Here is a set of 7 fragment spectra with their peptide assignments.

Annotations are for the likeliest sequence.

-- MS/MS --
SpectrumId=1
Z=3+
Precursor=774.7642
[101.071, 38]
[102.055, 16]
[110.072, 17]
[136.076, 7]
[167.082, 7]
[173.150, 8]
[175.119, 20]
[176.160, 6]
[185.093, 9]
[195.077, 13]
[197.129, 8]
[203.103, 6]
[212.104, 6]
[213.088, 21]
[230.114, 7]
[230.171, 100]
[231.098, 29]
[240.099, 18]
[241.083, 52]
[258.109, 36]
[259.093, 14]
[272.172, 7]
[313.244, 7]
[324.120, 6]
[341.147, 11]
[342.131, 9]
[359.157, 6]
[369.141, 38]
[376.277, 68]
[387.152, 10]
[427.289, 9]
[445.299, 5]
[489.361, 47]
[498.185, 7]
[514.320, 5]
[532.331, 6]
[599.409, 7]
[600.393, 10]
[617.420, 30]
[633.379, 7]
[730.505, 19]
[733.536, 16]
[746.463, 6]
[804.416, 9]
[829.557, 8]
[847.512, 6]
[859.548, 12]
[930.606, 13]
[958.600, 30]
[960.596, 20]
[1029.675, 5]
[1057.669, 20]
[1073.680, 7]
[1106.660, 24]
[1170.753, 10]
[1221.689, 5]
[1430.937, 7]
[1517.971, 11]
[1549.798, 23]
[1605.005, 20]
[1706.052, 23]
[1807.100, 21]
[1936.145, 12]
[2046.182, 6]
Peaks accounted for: 101.071 [imm(Q)], 102.055 [a(1)], 185.093 [TT-H2O internal], 203.103 [TT internal], 230.114 [EQ-CO internal], 230.171 [tag ion], 231.098 [a(2)], 240.099 [EQ-H2O internal], 241.083 [b(2)-H2O], 258.109 [EQ internal], 259.093 [b(2)], 359.157 [a(3)], 369.141 [b(3)-H2O], 376.277 [y(1)], 387.152 [b(3)], 427.289 [SK(tmt)-H2O internal], 445.299 [SK(tmt) internal], 489.361 [y(2)], 498.185 [b(4)-H2O], 514.320 [SSK(tmt)-H2O internal], 532.331 [SSK(tmt) internal], 599.409 [y(3)-H2O], 600.393 [y(3)-NH3], 617.420 [y(3)], 633.379 [TSSK(tmt) internal], 730.505 [y(4)], 859.548 [y(5)], 960.596 [y(6)], 1073.680 [y(7)], 1430.937 [y(8)], 1517.971 [y(9)], 1605.005 [y(10)], 1706.052 [y(11)], 1807.100 [y(12)], 1936.145 [y(13)], 2046.182 [y(14)-H2O]
Interpretation: EEQETTSSK(tmt)ITELQLK(tmt)
Certainty: 99%
Modifications: a TMT 6/10/11-plex tag on K9 and a TMT 6/10/11-plex tag on K16 | Monoisotopic mass: 2321.2732 Da | Bonds covered: 14 of 15 | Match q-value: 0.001

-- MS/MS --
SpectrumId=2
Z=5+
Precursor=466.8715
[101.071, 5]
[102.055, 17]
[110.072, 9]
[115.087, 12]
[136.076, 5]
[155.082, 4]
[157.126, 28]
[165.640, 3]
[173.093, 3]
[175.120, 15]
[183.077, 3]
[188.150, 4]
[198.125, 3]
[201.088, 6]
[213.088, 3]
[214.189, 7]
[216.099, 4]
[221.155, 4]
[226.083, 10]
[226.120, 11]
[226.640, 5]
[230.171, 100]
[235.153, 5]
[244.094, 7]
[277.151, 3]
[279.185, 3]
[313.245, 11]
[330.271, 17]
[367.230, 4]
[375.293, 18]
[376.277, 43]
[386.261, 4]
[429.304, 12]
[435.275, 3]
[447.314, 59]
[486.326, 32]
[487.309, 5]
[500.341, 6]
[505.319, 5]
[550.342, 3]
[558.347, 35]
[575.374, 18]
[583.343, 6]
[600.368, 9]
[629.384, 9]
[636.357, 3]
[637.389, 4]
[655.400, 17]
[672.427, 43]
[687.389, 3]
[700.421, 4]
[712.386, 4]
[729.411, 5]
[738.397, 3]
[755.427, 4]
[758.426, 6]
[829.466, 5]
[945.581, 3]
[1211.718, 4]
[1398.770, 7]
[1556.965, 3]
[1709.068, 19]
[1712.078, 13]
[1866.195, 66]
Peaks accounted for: 101.071 [imm(Q)], 102.055 [imm(E)], 230.171 [tag ion], 235.153 [b(2)-NH3++], 330.271 [a(1)], 376.277 [y(1)], 429.304 [y(2)-H2O], 447.314 [y(2)], 486.326 [b(2)], 500.341 [AAK(tmt) internal], 558.347 [y(3)-NH3], 575.374 [y(3)], 583.343 [b(3)-NH3], 600.368 [b(3)], 629.384 [EAAK(tmt) internal], 655.400 [y(4)-NH3], 672.427 [y(4)], 687.389 [K(tmt)EAE internal], 712.386 [b(4)-NH3], 729.411 [b(4)], 1211.718 [b(7)-NH3]
Interpretation: (tmt)-KQNEAAK(tmt)EAETPQAK(tmt)
Certainty: 90%
Also possible: K(tmt)QNEAAK(tmt)EAETPQAK(tmt) (5%)
Modifications: a TMT 6/10/11-plex tag on the N-terminus, a TMT 6/10/11-plex tag on K7 and a TMT 6/10/11-plex tag on K15 | Monoisotopic mass: 2329.3210 Da | Bonds covered: 7 of 14

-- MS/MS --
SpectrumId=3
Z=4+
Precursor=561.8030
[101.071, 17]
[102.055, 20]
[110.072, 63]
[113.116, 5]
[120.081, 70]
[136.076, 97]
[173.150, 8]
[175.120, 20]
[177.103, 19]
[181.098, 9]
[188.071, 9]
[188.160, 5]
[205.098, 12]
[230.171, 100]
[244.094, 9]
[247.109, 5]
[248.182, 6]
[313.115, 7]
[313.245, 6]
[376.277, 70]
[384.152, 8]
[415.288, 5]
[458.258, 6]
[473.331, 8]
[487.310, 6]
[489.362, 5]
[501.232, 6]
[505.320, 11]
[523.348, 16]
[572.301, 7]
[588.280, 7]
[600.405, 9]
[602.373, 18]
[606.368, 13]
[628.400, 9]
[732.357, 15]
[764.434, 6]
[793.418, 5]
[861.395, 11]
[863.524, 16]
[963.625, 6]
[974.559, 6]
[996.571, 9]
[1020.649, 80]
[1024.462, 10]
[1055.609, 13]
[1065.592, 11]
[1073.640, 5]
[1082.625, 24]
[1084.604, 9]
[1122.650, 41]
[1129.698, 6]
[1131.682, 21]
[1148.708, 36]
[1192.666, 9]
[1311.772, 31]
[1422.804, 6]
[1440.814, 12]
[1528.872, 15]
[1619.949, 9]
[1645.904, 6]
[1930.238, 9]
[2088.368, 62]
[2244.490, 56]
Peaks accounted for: 101.071 [imm(Q)], 102.055 [imm(E)], 120.081 [imm(F)], 136.076 [imm(Y)], 230.171 [tag ion], 376.277 [y(1)], 487.310 [y(2)-H2O], 501.232 [b(5)], 505.320 [y(2)], 606.368 [y(3)], 963.625 [y(4)], 1020.649 [y(5)], 1131.682 [y(6)-NH3], 1148.708 [y(6)], 1311.772 [y(7)], 1422.804 [y(8)-H2O], 1440.814 [y(8)]
Interpretation: VDQSAVGFEYQGK(tmt)TEK(tmt)
Certainty: 99%
Modifications: a TMT 6/10/11-plex tag on K13 and a TMT 6/10/11-plex tag on K16 | Monoisotopic mass: 2243.1840 Da | Bonds covered: 9 of 15 | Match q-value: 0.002

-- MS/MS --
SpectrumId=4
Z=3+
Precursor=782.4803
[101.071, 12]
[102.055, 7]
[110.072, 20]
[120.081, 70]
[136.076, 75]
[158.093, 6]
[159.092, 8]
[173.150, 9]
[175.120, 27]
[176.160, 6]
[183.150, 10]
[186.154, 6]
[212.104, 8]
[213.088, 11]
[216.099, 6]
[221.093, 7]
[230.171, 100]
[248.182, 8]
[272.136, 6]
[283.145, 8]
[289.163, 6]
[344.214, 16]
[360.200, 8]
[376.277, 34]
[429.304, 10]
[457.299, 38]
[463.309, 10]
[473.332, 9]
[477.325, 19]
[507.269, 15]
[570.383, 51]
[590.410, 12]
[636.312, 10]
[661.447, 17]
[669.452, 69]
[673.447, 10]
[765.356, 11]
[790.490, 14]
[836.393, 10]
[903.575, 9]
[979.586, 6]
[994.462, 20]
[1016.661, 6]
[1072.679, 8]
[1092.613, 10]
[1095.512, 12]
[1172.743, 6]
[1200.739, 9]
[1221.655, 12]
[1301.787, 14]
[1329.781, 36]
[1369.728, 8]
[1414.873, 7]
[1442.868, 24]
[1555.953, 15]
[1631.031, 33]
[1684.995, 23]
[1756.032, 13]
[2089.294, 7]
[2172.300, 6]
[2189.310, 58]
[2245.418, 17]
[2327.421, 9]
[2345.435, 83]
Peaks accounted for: 101.071 [imm(Q)], 102.055 [imm(E)], 230.171 [tag ion], 376.277 [y(1)], 477.325 [y(2)], 590.410 [y(3)], 661.447 [y(4)], 790.490 [y(5)], 903.575 [y(6)], 1016.661 [y(7)], 1072.679 [b(5)], 1172.743 [a(6)], 1200.739 [b(6)], 1301.787 [a(7)], 1329.781 [b(7)], 1414.873 [a(8)], 1442.868 [b(8)], 1555.953 [b(9)], 1631.031 [y(10)], 1684.995 [b(10)], 1756.032 [b(11)], 2345.435 [p]
Interpretation: (tmt)-SGLK(succ)K(tmt)QELLEALTK(tmt)
Certainty: 90%
Modifications: a TMT 6/10/11-plex tag on the N-terminus, succinylation on K4, a TMT 6/10/11-plex tag on K5 and a TMT 6/10/11-plex tag on K14 | Monoisotopic mass: 2344.4186 Da | Bonds covered: 10 of 13 | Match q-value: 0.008

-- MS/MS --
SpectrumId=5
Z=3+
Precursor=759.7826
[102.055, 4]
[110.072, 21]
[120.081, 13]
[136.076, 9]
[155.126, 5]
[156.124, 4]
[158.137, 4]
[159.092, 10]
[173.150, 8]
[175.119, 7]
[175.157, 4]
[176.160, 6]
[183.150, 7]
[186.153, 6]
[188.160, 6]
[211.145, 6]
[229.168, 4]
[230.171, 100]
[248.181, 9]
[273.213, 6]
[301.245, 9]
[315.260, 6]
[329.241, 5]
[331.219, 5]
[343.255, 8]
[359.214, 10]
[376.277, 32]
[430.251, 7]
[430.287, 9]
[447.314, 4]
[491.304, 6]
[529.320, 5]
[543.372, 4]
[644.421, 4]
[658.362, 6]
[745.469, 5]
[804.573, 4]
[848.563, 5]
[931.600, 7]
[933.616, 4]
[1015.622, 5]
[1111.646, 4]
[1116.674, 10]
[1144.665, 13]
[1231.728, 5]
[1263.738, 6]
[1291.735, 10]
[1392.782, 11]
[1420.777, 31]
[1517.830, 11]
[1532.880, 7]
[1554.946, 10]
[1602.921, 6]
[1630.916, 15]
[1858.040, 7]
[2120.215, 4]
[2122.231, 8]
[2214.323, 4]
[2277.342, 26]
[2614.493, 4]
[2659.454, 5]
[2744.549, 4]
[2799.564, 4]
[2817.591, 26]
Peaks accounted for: 102.055 [imm(E)], 230.171 [tag ion], 315.260 [a(1)], 343.255 [b(1)], 376.277 [y(1)], 430.287 [b(2)], 447.314 [y(2)], 543.372 [b(3)], 644.421 [b(4)], 745.469 [b(5)], 804.573 [y(3)], 933.616 [y(4)], 1532.880 [y(9)], 2277.342 [p]
Interpretation: (tmt)-LSITTPEEMIEK(tmt)AK(tmt)
Certainty: 90%
Modifications: a TMT 6/10/11-plex tag on the N-terminus, a TMT 6/10/11-plex tag on K12 and a TMT 6/10/11-plex tag on K14 | Monoisotopic mass: 2276.3270 Da | Bonds covered: 9 of 13 | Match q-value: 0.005

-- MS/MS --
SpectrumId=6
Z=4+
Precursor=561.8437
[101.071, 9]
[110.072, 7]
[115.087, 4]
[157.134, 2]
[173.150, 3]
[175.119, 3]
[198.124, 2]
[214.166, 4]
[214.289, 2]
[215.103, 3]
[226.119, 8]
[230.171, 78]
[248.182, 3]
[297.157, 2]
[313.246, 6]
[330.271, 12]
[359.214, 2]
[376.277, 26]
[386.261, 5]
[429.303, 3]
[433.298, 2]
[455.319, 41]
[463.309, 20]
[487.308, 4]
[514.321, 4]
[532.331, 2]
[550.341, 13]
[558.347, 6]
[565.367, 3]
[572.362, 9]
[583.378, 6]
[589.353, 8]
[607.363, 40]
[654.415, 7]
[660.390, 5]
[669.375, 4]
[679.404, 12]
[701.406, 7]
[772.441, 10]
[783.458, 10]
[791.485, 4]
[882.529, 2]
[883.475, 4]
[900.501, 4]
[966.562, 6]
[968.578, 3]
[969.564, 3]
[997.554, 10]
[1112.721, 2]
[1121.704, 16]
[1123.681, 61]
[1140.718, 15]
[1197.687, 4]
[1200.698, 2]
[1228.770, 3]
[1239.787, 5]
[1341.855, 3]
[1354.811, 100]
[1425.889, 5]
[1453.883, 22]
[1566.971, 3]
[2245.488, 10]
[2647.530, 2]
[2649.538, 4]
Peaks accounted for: 101.071 [imm(Q)], 198.124 [PQ-CO internal], 215.103 [VD internal], 226.119 [PQ internal], 230.171 [tag ion], 297.157 [PQA internal], 330.271 [a(1)], 376.277 [y(1)], 455.319 [b(2)], 463.309 [y(2)], 487.308 [EK(tmt) internal], 532.331 [y(3)-H2O], 550.341 [y(3)], 558.347 [AEK(tmt) internal], 565.367 [b(3)-H2O], 572.362 [K(tmt)VD internal], 583.378 [b(3)], 589.353 [y(4)-H2O], 607.363 [y(4)], 654.415 [b(4)], 660.390 [y(5)-H2O], 701.406 [EK(tmt)VD internal], 783.458 [b(5)], 791.485 [y(6)], 882.529 [b(13)-H2O++], 1112.721 [a(6)], 1123.681 [b(6)-NH3], 1140.718 [b(6)], 1239.787 [b(7)], 1354.811 [b(8)], 1425.889 [a(9)], 1453.883 [b(9)], 1566.971 [b(10)]
Interpretation: K(tmt)PQAEK(tmt)VDVIAGSSK(tmt)
Certainty: 99%
Modifications: a TMT 6/10/11-plex tag on K1, a TMT 6/10/11-plex tag on K6 and a TMT 6/10/11-plex tag on K15 | Monoisotopic mass: 2243.3458 Da | Bonds covered: 13 of 14 | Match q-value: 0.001

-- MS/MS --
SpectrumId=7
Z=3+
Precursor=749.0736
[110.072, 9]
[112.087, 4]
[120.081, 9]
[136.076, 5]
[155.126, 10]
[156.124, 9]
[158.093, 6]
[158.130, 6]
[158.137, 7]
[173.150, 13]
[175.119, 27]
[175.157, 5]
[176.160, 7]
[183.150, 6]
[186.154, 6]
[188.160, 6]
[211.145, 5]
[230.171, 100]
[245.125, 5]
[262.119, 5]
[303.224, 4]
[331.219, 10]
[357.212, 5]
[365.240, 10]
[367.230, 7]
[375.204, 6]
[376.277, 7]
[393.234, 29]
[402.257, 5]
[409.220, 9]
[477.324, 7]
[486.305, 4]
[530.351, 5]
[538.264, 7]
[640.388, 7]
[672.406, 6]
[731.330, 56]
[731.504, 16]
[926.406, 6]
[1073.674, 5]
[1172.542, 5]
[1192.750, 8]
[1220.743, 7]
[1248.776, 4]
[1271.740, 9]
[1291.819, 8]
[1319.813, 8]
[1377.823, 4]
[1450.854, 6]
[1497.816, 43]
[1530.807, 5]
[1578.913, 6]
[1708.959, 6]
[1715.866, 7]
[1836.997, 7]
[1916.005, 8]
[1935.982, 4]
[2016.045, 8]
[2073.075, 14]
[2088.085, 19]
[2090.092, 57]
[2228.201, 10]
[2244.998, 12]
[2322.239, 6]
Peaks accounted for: 112.087 [imm(R-NH3)], 120.081 [imm(F)], 158.093 [y(1)-NH3], 175.119 [y(1)], 230.171 [tag ion], 245.125 [y(2)-NH3], 409.220 [y(3)], 530.351 [b(3)], 538.264 [y(4)], 926.406 [y(7)], 1073.674 [b(6)], 1172.542 [y(9)], 1192.750 [a(7)], 1220.743 [b(7)], 1291.819 [a(8)], 1319.813 [b(8)], 1450.854 [b(9)], 1578.913 [b(10)], 1715.866 [y(12)], 1836.997 [b(12)]
Interpretation: TAK(tmt)GEK(tmt)FVMQEEFSR
Certainty: 99%
Modifications: a TMT 6/10/11-plex tag on K3 and a TMT 6/10/11-plex tag on K6 | Monoisotopic mass: 2244.1978 Da | Bonds covered: 9 of 14 | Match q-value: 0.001

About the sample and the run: Species of origin: Homo sapiens. Peptides were generated by digestion with trypsin. Recorded on Q Exactive HF-X. Peaks come from MaxQuant's processed lists, in which most multiply charged fragments are given as 1+.